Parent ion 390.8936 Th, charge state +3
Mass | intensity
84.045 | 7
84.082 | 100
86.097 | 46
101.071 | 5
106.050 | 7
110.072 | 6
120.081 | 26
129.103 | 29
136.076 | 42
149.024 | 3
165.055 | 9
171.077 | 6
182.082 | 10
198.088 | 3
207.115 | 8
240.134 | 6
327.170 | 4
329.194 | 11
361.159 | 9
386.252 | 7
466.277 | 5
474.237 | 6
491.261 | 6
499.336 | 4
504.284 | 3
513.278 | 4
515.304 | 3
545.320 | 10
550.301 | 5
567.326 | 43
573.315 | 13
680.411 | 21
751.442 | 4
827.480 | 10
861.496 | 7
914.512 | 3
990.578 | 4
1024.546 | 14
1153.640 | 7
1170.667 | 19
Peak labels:
y1: 182.08
y3: 466.28
y4: 567.33
y5: 680.41
y6: 827.48
y7: 914.51
b4: 491.26
b7: 861.50
y4-NH3: 550.30
y8-NH3 2+: 513.28
b2-NH3: 240.13
b3-NH3: 327.17
b4-NH3: 474.24
prec: 1170.67
int. TRK: 386.25
int. LTRK: 499.34
imm Q-NH3: 84.05
imm K-NH3: 84.08
imm L/I: 86.10
imm Q: 101.07
imm F: 120.08
imm Y: 136.08
Putative peptide: KQSFLTRKY
Posterior probability: 99%
Modified residues: none | Calculated monoisotopic mass: 1169.6557 Da | Explained intensity: 72% | Cleavages seen: 7 of 8 | Protein match: ER membrane protein complex subunit 3 (EMC3, Q9P0I2) | Organism: Homo sapiens | Precursor neutral mass: 1169.659 Da | Residues whose order the peaks leave open: K1-Q2

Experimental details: Source organism: Homo sapiens. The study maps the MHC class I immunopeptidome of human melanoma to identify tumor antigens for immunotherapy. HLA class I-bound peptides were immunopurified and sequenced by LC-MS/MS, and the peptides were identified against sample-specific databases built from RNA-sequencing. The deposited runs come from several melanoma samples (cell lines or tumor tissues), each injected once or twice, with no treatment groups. Sample details: extract: MHC class I immunoprecipitated peptides. The analysis was done without digesting the sample with a protease. Spectra from orbitrap.